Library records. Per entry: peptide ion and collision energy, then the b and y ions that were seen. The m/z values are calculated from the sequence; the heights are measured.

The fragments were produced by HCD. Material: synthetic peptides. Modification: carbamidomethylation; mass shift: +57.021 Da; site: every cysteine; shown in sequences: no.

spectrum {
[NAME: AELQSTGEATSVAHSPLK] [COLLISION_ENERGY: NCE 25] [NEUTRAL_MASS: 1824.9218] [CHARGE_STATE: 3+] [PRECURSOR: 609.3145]
| m/z | height | Ion |
| --- | --- | --- |
| 1384.707 | 2 | y14 |
| 1196.627 | 2 | y12 |
| 1010.563 | 3 | y10 |
| 939.526 | 4 | y9 |
| 877.950 | 3 | y17^2+ |
| 838.478 | 5 | y8 |
| 813.428 | 67 | y16^2+ |
| 756.886 | 49 | y15^2+ |
| 751.446 | 2 | y7 |
| 692.857 | 100 | y14^2+ |
| 652.378 | 6 | y6 |
| 649.341 | 21 | y13^2+ |
| 598.817 | 17 | y12^2+ |
| 581.341 | 2 | y5 |
| 570.306 | 1 | y11^2+ |
| 529.262 | 1 | b5 |
| 505.785 | 3 | y10^2+ |
| 470.267 | 2 | y9^2+ |
| 444.282 | 4 | y4 |
| 442.230 | 5 | b4 |
| 419.743 | 1 | y8^2+ |
| 357.250 | 3 | y3 |
| 314.171 | 12 | b3 |
| 201.087 | 42 | b2 |
| 147.113 | 2 | y1 |
}

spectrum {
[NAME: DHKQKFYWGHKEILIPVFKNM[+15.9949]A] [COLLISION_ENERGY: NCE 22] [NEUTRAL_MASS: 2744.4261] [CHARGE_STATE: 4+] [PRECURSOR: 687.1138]
| m/z | height | Ion |
| --- | --- | --- |
| 962.515 | 44 | b15^2+ |
| 905.973 | 13 | b14^2+ |
| 822.418 | 49 | y7 |
| 725.365 | 5 | y6 |
| 707.386 | 5 | b17^3+ |
| 674.363 | 8 | b16^3+ |
| 642.012 | 100 | b15^3+ |
| 626.297 | 10 | y5 |
| 604.318 | 15 | b14^3+ |
| 468.255 | 5 | y8^2+ |
| 411.713 | 85 | y7^2+ |
}

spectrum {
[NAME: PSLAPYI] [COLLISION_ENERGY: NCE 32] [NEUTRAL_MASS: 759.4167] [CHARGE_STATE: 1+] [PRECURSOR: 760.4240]
| m/z | height | Ion |
| --- | --- | --- |
| 629.329 | 5 | b6 |
| 466.266 | 9 | b5 |
| 463.255 | 16 | y4 |
| 392.218 | 100 | y3 |
| 369.213 | 45 | b4 |
| 298.176 | 61 | b3 |
| 295.165 | 26 | y2 |
| 185.092 | 20 | b2 |
}

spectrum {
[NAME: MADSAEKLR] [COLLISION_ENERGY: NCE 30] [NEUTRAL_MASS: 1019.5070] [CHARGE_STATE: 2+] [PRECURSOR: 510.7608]
| m/z | height | Ion |
| --- | --- | --- |
| 889.474 | 60 | y8 |
| 818.437 | 100 | y7 |
| 703.410 | 55 | y6 |
| 616.378 | 30 | y5 |
| 545.341 | 30 | y4 |
| 476.181 | 2 | b5 |
| 445.241 | 57 | y8^2+ |
| 416.298 | 17 | y3 |
| 409.722 | 46 | y7^2+ |
| 405.144 | 6 | b4 |
| 352.208 | 27 | y6^2+ |
| 318.112 | 22 | b3 |
| 308.692 | 5 | y5^2+ |
| 288.203 | 8 | y2 |
| 203.085 | 38 | b2 |
| 175.119 | 20 | y1 |
}

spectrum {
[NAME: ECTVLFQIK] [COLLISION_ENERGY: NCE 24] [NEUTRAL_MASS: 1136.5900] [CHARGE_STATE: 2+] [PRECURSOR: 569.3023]
| m/z | height | Ion |
| --- | --- | --- |
| 848.524 | 48 | y7 |
| 747.476 | 26 | y6 |
| 648.408 | 100 | y5 |
| 603.281 | 2 | b5 |
| 535.324 | 68 | y4 |
| 504.781 | 7 | y8^2+ |
| 490.197 | 4 | b4 |
| 424.766 | 4 | y7^2+ |
| 391.128 | 6 | b3 |
| 388.255 | 18 | y3 |
| 374.242 | 1 | y6^2+ |
| 290.081 | 21 | b2 |
| 260.197 | 10 | y2 |
| 147.113 | 10 | y1 |
}

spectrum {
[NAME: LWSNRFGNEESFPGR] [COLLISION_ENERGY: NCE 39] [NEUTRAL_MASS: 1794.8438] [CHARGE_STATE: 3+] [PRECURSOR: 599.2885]
| m/z | height | Ion |
| --- | --- | --- |
| 1139.512 | 17 | y10 |
| 1104.522 | 2 | b9 |
| 992.443 | 17 | y9 |
| 935.422 | 7 | y8 |
| 861.437 | 1 | b7 |
| 841.887 | 31 | y14^2+ |
| 821.379 | 10 | y7 |
| 748.847 | 100 | y13^2+ |
| 734.336 | 3 | b12^2+ |
| 705.331 | 9 | y12^2+ |
| 692.336 | 19 | y6 |
| 657.347 | 2 | b5 |
| 648.310 | 7 | y11^2+ |
| 563.294 | 45 | y5 |
| 476.262 | 15 | y4 |
| 387.203 | 1 | b3 |
| 329.193 | 47 | y3 |
| 300.171 | 9 | b2 |
| 232.140 | 5 | y2 |
| 175.119 | 38 | y1 |
| 165.100 | 3 | y3^2+ |
}

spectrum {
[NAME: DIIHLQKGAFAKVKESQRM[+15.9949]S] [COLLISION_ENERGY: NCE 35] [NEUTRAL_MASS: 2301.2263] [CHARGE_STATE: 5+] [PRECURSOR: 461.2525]
| m/z | height | Ion |
| --- | --- | --- |
| 881.415 | 33 | y7 |
| 791.922 | 50 | y14^2+ |
| 753.320 | 50 | y6 |
| 727.875 | 67 | y13^2+ |
| 699.364 | 17 | y12^2+ |
| 663.845 | 50 | y11^2+ |
| 654.351 | 67 | y17^3+ |
| 624.277 | 50 | y5 |
| 608.665 | 83 | y16^3+ |
| 590.311 | 67 | y10^2+ |
| 554.793 | 50 | y9^2+ |
| 528.284 | 33 | y14^3+ |
| 490.745 | 50 | y8^2+ |
| 485.586 | 50 | y13^3+ |
| 479.261 | 17 | b4 |
| 442.899 | 33 | y11^3+ |
| 441.211 | 50 | y7^2+ |
| 240.134 | 50 | b4^2+ |
| 229.118 | 100 | b2 |
| 106.050 | 33 | y1 |
}